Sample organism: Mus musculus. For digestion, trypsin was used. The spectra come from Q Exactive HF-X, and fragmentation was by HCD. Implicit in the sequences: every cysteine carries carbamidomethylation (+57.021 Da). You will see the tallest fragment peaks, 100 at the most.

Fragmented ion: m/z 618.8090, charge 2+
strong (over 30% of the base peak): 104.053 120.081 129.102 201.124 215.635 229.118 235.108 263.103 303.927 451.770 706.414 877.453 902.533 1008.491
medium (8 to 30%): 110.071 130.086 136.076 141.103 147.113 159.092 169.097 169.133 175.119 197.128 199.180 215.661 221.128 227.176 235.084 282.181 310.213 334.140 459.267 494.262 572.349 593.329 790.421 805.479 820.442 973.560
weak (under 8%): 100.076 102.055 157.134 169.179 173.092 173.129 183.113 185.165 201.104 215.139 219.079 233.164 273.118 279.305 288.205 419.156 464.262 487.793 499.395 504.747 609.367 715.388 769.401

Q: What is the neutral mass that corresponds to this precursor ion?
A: By the relation M = (m/z − 1.00728) × 2, M is 1235.603 Da.

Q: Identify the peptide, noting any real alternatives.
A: DLMSW(diox)INGIR
Conf.: highly likely, 90%

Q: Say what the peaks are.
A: y1+ 175.119; y2+ 288.205; y4+ 459.267; y5+ 572.349; y6+ 790.421; y7+ 877.453; y8+ 1008.491; y8++ 504.747; b2+ 229.118; a2+ 201.124; immonium M 104.053; immonium W 159.092

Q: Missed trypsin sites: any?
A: Missed sites: 0.